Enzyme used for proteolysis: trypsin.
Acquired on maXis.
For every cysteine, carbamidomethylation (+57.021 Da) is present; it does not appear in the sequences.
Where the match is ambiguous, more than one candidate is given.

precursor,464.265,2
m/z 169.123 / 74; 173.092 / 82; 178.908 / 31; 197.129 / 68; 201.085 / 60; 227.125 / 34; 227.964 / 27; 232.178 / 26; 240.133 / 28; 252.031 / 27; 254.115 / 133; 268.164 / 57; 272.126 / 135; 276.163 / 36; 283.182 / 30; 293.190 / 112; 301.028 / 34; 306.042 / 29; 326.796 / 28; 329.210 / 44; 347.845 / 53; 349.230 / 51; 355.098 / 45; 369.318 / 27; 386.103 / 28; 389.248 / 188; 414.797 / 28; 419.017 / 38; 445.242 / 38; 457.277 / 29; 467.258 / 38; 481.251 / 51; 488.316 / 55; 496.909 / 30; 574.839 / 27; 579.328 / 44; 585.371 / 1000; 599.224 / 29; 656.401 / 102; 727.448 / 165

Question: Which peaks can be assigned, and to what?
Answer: 276.163: y2 +TR, 389.248: y3 +L, 488.316: y4 +V, 585.371: y5 +P, 293.190: y5²⁺, 656.401: y6 +A, 727.448: y7 +A, 201.085: b2 +EA, 272.126: b3 +A, 254.115: b3-H2O, 173.092: a2, 197.129: int(PV), 240.133: int(AAP), 268.164: int(APV)

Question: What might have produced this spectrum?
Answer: EAAAPVLTR
Estimated probability: 99%
Alternative assignments: none in contention

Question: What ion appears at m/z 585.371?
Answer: m/z 585.371 = y5; the last 5 residues (PVLTR), charge 1+.

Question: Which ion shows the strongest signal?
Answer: The ion at m/z 585.371 is y5, corresponding to the last 5 residues (PVLTR), charge 1+.

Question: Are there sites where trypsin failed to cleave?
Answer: Count: 0.